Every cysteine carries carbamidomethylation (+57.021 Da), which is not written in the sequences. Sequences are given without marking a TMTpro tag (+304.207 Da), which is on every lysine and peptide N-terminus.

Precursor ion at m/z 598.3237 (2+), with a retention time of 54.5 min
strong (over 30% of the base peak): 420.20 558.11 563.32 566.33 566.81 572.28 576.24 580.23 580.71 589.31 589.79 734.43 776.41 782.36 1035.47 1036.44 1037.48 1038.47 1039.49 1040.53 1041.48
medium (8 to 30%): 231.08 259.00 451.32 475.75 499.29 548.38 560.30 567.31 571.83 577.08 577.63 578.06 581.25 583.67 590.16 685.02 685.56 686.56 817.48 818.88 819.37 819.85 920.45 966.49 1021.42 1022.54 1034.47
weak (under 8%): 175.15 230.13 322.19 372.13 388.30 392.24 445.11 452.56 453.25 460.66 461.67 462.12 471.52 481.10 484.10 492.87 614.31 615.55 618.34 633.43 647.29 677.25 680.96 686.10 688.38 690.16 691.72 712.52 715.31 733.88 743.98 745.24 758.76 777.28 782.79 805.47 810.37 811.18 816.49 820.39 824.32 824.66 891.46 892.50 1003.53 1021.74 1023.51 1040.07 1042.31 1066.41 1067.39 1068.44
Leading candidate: DVSQWTR
Probability: 98%
Theoretical neutral mass: 1194.6318 Da
Share of listed intensity explained: 18%
Bonds covered: 5 of 6
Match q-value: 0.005
Source protein: Catalase (KY5_5332, A0A291QEX1)
Organism: Streptomyces formicae
Peaks accounted for: 175.15 is y1, 462.12 is y3, 677.25 is y5, 776.41 is y6, 420.20 is b1, 734.43 is b4, 920.45 is b5, 1021.42 is b6, 1003.53 is b6-H2O, 392.24 is a1, 589.31 is prec-H2O 2+, 777.28 is y6 isotope

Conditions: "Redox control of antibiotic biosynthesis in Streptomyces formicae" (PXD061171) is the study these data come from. The biological material was derived from Streptomyces formicae. Recorded for this sample: material: whole-cell biomass; medium: SFM agar; time: 5 days growth. Cleaved with trypsin. Peptides were fragmented with CID and the spectra were recorded on Orbitrap Eclipse. Expect fragment mass errors of up to 0.5 m/z.